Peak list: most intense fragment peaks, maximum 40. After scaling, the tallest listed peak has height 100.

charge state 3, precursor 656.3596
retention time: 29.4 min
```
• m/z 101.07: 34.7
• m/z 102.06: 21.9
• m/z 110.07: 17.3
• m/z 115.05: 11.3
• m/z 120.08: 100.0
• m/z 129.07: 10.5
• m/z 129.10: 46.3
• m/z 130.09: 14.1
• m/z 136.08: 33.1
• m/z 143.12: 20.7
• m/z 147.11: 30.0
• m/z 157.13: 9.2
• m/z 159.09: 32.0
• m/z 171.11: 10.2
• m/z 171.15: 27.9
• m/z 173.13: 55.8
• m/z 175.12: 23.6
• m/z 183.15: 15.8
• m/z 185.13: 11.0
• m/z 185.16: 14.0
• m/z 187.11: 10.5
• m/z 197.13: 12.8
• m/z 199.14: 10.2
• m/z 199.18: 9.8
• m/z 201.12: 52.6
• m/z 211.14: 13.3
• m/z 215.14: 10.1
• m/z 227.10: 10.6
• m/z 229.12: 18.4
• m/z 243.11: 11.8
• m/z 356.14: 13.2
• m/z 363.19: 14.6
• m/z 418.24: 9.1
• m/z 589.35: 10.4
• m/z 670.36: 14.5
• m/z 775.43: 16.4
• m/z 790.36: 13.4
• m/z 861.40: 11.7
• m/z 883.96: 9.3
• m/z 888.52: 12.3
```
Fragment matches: {"y1": 175.12, "y4": 418.24, "y7": 790.36, "y8": 861.40, "b6": 670.36, "a2": 197.13, "immonium Q": 101.07, "immonium E": 102.06, "immonium F": 120.08}
Candidate: (-17.03)-QLAFNLLPLLADEQGSVR, 45%; else (-17.03)-QLAFNLLPLIADEQGSVR, 45%
These differ only by I and L, which have the same mass.

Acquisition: Cleaved with trypsin. MS2 spectra: HCD, acquired on Q Exactive HF.